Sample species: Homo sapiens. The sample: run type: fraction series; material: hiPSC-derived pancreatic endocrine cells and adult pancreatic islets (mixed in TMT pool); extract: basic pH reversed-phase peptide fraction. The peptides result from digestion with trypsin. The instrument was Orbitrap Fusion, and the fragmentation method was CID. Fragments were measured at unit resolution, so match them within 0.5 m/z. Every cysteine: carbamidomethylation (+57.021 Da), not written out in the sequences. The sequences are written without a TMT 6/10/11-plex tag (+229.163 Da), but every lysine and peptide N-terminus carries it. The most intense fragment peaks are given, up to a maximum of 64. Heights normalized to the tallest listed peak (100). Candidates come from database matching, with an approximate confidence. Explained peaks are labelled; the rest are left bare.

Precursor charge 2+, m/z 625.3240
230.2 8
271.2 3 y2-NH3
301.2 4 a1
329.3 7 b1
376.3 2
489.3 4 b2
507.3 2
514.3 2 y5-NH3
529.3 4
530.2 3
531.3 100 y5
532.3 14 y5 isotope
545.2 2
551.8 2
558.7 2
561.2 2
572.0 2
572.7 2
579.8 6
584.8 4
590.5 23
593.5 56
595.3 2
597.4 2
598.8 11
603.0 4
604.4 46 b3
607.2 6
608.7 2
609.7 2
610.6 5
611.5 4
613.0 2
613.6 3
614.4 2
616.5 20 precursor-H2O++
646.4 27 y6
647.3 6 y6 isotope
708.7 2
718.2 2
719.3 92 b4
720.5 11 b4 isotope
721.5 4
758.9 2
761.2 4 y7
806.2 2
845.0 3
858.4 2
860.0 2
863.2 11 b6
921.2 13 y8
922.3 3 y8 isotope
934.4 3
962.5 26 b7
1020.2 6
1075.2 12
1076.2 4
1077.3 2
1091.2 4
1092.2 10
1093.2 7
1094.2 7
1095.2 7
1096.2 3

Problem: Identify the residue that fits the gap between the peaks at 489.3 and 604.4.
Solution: The gap comes to 115.1. The residue that fits is aspartate (D), residue mass 115.0.

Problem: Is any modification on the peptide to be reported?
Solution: The answer is no.

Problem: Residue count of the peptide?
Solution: A total of 9 residues.

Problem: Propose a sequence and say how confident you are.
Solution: VCDDSGVIR
Match probability: 99%

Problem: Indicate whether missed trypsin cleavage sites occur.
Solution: Zero missed sites.